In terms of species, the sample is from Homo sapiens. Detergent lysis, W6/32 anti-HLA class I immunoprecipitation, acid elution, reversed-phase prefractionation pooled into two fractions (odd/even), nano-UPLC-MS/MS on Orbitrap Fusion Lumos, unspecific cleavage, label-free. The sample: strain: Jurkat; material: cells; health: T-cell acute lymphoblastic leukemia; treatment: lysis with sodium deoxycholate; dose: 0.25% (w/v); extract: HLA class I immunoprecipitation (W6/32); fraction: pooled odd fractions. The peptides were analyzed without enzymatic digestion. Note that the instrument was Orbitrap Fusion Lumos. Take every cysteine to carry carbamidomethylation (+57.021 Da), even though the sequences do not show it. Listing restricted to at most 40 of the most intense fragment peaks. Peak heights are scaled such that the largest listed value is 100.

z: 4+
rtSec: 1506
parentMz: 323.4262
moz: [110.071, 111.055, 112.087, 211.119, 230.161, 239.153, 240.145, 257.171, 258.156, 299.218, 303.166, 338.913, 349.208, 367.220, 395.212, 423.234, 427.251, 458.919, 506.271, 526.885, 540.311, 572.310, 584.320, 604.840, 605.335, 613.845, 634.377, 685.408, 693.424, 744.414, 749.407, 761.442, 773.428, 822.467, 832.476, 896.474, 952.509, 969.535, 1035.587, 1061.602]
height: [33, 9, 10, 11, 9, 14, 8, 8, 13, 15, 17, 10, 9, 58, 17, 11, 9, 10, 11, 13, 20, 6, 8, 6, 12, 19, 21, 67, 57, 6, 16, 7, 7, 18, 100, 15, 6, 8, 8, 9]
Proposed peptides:
1. RTHARVM[Oxidation]TRF | fairly high
Modified residues: oxidation on M7
Formula: C54H91N21O14S
Calculated monoisotopic mass: 1289.6775 Da
Mass error: -1.4 ppm
Bonds covered: 3 of 9
From protein: Protein transport protein Sec16A (SEC16A, O15027)
Protein's organism: Homo sapiens
Observed mass: 1289.676 Da
Stretches of unproven order: R1-T2, A4-M7, T8-F10
Peak identities:
- Imm-H, 110.07
- Imm-R-17, 112.09
- a2, 230.16
- b2-18, 240.15
- b2, 258.16
- b5-17(2+), 303.17
- a3, 367.22
- b3, 395.21
- y3, 423.23
- y4-64, 506.27
- b5-17, 605.34
- y6-64, 761.44
- y7-64, 832.48
- y7, 896.47
- y8-64, 969.54
- b9-64, 1061.60